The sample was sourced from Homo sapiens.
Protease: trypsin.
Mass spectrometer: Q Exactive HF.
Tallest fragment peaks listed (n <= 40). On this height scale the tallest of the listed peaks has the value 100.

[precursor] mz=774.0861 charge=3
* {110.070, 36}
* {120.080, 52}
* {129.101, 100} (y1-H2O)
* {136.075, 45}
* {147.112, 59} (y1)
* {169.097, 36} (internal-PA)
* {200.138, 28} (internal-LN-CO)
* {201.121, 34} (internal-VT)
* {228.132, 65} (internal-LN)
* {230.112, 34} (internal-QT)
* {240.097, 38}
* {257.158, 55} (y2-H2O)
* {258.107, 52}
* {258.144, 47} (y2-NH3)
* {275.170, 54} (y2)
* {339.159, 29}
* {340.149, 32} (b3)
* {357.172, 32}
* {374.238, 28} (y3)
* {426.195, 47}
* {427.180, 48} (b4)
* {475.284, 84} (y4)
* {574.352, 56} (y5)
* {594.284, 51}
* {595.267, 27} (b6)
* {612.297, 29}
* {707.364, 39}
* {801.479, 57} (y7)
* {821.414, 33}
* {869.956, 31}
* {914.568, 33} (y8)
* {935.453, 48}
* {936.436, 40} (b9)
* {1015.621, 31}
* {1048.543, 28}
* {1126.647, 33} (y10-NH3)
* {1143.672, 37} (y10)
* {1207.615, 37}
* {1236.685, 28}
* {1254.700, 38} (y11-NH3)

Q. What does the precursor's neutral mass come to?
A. M = (m/z − 1.00728) × 3 = 2319.236 Da.

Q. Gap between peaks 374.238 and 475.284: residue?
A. Observed 101.046, residue mass 101.048, matched to threonine (T).

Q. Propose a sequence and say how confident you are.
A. {"(-17.03)-QEVSPALNNLQQTLNIVTVQK": 0.99}

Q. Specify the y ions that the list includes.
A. y1, y2, y3, y4, y5, y7, y8 and y10.